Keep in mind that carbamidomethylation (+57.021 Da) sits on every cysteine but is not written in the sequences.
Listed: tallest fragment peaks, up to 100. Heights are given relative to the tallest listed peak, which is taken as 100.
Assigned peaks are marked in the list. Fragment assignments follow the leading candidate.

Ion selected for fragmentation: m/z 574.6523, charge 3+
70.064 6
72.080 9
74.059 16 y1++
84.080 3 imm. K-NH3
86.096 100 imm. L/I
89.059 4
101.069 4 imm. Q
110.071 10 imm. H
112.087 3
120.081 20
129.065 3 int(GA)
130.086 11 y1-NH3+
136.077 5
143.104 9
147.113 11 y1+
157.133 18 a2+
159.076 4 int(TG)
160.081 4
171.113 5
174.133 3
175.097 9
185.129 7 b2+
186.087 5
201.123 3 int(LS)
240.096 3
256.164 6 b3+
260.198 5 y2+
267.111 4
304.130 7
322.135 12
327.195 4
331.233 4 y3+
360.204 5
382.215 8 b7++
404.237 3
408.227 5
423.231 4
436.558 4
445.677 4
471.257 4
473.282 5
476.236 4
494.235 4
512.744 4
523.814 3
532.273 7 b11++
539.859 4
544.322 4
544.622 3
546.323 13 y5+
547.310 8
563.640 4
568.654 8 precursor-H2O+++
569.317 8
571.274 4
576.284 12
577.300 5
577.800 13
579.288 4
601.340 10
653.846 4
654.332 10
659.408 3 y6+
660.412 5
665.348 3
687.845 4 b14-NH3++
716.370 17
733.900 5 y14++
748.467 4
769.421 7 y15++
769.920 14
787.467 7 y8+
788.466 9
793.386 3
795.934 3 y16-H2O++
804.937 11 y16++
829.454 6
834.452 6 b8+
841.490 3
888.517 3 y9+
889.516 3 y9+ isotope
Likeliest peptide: LAALHEQATGALSQALK - high, 99%
Formula: C75H128N22O24
Error: -7.0 ppm
Matched intensity: 48%
Backbone bonds with an ion: 11 of 16
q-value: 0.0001
Protein's organism: Pseudomonas taiwanensis
Measured neutral mass: 1720.935 Da
Residues the ladder does not order: L4-Q7, G10-A11, S13-Q14

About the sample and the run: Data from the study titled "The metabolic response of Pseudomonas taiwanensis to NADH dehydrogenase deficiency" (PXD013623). The sample was taken from Pseudomonas taiwanensis. Enzyme used for proteolysis: trypsin. Measurements were performed with 6550 iFunnel Q-TOF LC/MS as the instrument.